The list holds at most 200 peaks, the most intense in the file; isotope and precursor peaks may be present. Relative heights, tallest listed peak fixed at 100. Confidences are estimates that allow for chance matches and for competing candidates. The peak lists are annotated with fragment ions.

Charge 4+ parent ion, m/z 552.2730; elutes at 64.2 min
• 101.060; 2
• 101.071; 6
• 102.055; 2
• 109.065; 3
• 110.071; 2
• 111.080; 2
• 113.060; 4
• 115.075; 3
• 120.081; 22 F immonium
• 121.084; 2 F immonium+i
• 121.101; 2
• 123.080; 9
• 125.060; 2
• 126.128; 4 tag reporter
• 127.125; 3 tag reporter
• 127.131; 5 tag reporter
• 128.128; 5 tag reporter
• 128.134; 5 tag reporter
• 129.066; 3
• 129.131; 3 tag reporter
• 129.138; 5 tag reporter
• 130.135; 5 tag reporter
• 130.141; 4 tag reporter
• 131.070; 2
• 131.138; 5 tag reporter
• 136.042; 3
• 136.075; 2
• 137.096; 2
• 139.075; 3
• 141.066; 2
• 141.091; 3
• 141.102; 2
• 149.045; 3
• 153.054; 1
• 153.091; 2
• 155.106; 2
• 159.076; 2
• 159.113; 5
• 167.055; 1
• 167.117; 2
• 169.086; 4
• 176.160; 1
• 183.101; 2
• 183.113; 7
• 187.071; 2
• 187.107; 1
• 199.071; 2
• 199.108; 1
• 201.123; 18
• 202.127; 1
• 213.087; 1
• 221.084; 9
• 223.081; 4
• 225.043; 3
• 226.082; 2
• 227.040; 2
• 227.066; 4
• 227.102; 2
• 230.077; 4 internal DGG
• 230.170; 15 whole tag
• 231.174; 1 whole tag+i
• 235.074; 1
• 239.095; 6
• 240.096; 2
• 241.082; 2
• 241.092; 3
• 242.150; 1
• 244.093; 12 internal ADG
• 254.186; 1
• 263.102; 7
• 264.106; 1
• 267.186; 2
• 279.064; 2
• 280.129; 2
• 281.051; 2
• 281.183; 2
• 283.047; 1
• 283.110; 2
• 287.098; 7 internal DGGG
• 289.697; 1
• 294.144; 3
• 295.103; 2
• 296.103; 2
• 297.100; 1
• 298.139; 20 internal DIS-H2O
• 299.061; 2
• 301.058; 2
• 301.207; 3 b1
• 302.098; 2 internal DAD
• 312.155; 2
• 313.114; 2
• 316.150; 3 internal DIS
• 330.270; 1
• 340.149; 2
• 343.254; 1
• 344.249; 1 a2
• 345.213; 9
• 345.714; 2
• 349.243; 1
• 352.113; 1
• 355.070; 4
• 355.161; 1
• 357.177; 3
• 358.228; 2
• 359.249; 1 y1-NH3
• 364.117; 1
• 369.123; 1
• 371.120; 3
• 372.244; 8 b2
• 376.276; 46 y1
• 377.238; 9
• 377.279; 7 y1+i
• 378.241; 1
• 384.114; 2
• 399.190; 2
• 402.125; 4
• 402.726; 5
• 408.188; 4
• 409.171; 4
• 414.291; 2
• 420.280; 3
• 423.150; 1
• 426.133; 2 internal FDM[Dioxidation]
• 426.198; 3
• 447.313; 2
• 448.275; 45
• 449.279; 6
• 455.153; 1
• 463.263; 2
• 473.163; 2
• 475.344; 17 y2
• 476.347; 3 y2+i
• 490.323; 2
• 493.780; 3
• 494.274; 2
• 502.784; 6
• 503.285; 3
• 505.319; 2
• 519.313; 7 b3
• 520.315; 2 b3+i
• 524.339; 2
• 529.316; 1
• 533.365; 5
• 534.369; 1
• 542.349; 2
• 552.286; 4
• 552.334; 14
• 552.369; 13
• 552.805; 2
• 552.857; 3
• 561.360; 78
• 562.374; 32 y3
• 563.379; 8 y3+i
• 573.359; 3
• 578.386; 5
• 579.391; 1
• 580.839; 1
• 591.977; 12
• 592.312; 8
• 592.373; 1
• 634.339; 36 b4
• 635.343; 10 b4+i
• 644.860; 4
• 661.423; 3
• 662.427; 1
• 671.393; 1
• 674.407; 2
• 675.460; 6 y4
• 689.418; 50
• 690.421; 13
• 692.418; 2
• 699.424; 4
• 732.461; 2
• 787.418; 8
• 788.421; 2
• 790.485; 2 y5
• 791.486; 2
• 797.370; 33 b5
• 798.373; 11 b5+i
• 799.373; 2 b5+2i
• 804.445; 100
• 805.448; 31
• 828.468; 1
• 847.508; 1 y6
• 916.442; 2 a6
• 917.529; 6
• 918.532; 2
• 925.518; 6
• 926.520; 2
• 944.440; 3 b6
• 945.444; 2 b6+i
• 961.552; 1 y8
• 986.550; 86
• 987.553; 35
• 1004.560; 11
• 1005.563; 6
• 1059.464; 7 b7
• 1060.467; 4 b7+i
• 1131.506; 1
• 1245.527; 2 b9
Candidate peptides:
1) [TMT6plex]-AAFDM[Dioxidation]FDADGGGDISVK[TMT6plex] (confidence 0.90)
Chemical formula: C90[13C]8H150N20[15N]2O33S; Calculated mass: 2205.0665 Da; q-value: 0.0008; From protein: Troponin C, skeletal muscle (Tnnc2, P20801); Location: 22-38; Measured neutral mass: 2205.063 Da; Order taken from the database: A8-D9

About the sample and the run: Source species: Mus musculus. Conditions of this sample: strain: C57BL/6J; material: quadriceps muscle; extract: TiO2 phosphopeptide enrichment (acetyl-lysine flow-through); sex: male; mixed groups: young, aged, aged + Corylin, pooled reference. Proteolysis was carried out with trypsin. Which instrument? Orbitrap Fusion Lumos.